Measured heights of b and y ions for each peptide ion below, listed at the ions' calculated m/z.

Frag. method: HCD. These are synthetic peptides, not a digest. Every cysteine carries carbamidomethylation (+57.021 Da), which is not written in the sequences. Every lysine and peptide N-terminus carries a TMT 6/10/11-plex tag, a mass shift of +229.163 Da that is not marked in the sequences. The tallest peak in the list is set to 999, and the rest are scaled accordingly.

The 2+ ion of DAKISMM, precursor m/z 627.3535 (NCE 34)
-----
150.058:50 y1
281.099:60 y2
345.197:539 b1
416.234:160 b2
443.792:470 b4(2+)
487.308:999 b5(2+)
552.828:490 b6(2+)
773.492:50 b3
838.473:70 y5
886.576:20 b4
909.510:230 y6
973.608:20 b5
-----

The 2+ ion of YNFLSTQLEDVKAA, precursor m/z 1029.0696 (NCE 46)
-----
393.234:659 b1
507.276:999 b2
518.350:270 y3
617.418:240 y4
654.345:569 b3
732.445:70 y5
767.429:310 b4
854.461:170 b5
861.488:40 y6
955.509:30 b6
1083.567:40 b7
1440.721:20 b10
-----

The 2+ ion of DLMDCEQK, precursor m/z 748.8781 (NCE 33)
-----
345.197:719 b1
376.276:370 y1
458.281:390 b2
504.334:360 y2
589.322:280 b3
633.377:110 y3
704.349:999 b4
793.408:759 y4
864.379:110 b5
908.435:270 y5
993.422:200 b6
1039.475:230 y6
1121.480:130 b7
1152.559:200 y7
-----

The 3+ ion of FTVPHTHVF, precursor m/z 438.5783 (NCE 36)
-----
166.086:170 y1
265.155:40 y2
369.190:20 y6(2+)
377.239:430 b1
402.214:90 y3
406.237:100 b5(2+)
456.761:100 b6(2+)
478.286:999 b2
503.261:40 y4
525.290:40 b7(2+)
577.355:919 b3
640.320:40 y5
674.407:40 b4
737.373:40 y6
811.466:140 b5
912.514:50 b6
-----

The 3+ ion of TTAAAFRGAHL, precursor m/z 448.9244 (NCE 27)
-----
132.102:100 y1
269.161:60 y2
350.698:10 y6(2+)
386.217:20 y7(2+)
397.219:20 y4
421.735:20 y8(2+)
432.266:30 b2
474.777:30 b7(2+)
503.303:120 b3
507.778:20 y10(2+)
538.806:999 b9(2+)
553.320:10 y5
574.340:80 b4
607.336:759 b10(2+)
645.377:30 b5
700.389:20 y6
771.426:30 y7
842.463:20 y8
-----

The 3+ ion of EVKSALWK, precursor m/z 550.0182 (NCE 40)
-----
359.213:200 b1
376.276:529 y1
408.273:50 b3(2+)
451.789:100 b4(2+)
458.281:60 b2
487.308:230 b5(2+)
543.850:180 b6(2+)
562.355:250 y2
595.887:80 y6(2+)
636.889:60 b7(2+)
645.421:120 y7(2+)
675.439:130 y3
746.476:999 y4
833.508:150 y5
902.571:50 b4
973.608:60 b5
1086.692:40 b6
-----

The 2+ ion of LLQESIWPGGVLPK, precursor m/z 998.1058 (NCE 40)
-----
343.254:260 b1
376.276:220 y1
456.338:200 b2
473.328:999 y2
584.397:160 b3
586.413:150 y3
713.440:230 b4
742.502:40 y5
800.472:430 b5
896.577:320 y7
913.556:290 b6
1082.656:90 y8
1099.635:160 b7
1310.731:20 b10
1409.799:20 b11
1522.883:20 b12
-----

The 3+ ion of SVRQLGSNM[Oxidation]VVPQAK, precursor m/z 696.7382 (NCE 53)
-----
286.690:250 b3(2+)
317.202:490 b1
350.719:60 b4(2+)
376.276:649 y1
407.261:30 b5(2+)
416.271:350 b2
435.772:80 b6(2+)
447.313:699 y2
479.288:240 b7(2+)
536.309:999 b8(2+)
572.372:310 b3
575.371:240 y3
672.424:370 y4
700.430:40 b4
886.506:60 y14(2+)
957.568:60 b7
1071.611:170 b8
-----

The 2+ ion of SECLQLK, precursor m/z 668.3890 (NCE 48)
-----
317.202:559 b1
376.276:719 y1
446.245:789 b2
489.360:390 y2
606.275:999 b3
617.418:160 y3
719.360:340 b4
730.502:50 y4
847.418:300 b5
890.533:20 y5
960.502:30 b6
-----

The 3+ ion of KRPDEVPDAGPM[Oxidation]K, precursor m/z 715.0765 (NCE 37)
-----
310.686:40 y3(2+)
339.196:20 y4(2+)
372.268:90 b2(2+)
376.276:120 y1
420.795:20 b3(2+)
478.308:819 b4(2+)
480.755:10 y7(2+)
542.829:390 b5(2+)
592.364:180 b6(2+)
620.364:40 y3
640.890:40 b7(2+)
677.385:40 y4
698.403:999 b8(2+)
733.922:80 b9(2+)
748.422:120 y5
762.433:120 b10(2+)
810.959:40 b11(2+)
863.449:20 y6
884.477:30 b12(2+)
955.609:60 b4
960.502:70 y7
1084.651:40 b5
1183.720:50 b6
1188.613:30 y9
1395.800:80 b8
1466.837:10 b9
1523.858:30 b10
-----

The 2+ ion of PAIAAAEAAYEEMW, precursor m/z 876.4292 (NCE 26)
-----
205.097:264 y1
336.138:434 y2
465.180:57 y3
511.344:113 b3
582.381:75 b4
653.418:132 b5
724.456:170 b6
853.498:321 b7
924.535:434 b8
995.572:999 b9
1158.636:321 b10
1287.678:94 b11
1416.721:151 b12
-----

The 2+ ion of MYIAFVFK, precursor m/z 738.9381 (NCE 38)
-----
361.211:909 b1
376.276:599 y1
523.344:739 y2
524.274:999 b2
622.413:380 y3
637.358:629 b3
708.395:729 b4
769.481:360 y4
840.518:480 y5
855.464:509 b5
953.602:180 y6
954.532:260 b6
1101.600:70 b7
1116.666:140 y7
-----

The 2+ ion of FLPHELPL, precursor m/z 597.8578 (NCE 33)
-----
229.155:679 y2
342.239:60 y3
362.721:470 b4(2+)
377.239:40 b1
427.242:999 b5(2+)
483.784:250 b6(2+)
490.323:270 b2
532.311:20 b7(2+)
587.375:80 b3
724.434:70 b4
853.477:210 b5
966.561:150 b6
-----